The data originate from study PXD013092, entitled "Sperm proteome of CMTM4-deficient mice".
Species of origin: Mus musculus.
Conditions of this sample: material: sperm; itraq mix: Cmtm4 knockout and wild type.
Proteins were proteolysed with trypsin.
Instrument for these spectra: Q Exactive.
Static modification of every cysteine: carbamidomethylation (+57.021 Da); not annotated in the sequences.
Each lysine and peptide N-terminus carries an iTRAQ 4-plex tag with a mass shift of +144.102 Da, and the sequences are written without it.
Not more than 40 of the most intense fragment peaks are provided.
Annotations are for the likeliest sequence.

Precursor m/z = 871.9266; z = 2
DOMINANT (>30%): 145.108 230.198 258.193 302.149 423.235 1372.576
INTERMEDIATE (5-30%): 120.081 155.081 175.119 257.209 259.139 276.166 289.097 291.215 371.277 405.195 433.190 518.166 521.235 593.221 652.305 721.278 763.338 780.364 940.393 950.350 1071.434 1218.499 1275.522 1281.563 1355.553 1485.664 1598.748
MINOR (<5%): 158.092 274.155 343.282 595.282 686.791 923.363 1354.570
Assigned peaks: 175.12 y1, 276.17 y2, 423.24 y3, 595.28 y5, 652.31 y6, 780.36 y7, 940.39 y8, 1071.43 y9, 1218.50 y10, 1275.52 y11, 1372.58 y12, 686.79 y12(2+), 1485.66 y13, 258.19 b1, 371.28 b2, 158.09 y1-17, 259.14 y2-17, 521.24 y4-17, 763.34 y7-17, 923.36 y8-17, 1354.57 y12-18, 1355.55 y12-17, 230.20 a1, 343.28 a2, 155.08 internal PG, 289.10 internal CQ, 302.15 internal PGF, 433.19 internal PGFM, 593.22 internal PGFMC, 721.28 internal PGFMCQ, 120.08 F immonium, 145.11 intact tag
ID: IIPGFMCQGGDFTR
ID confidence: near certain
Could also be: none found
Formula: C74[13C]3H119N20[15N]O21S2; Calculated monoisotopic mass: 1741.8402 Da; Backbone bonds with an ion: 12 of 13; Protein match: Peptidyl-prolyl cis-trans isomerase A (Ppia, P17742); Protein's organism: Mus musculus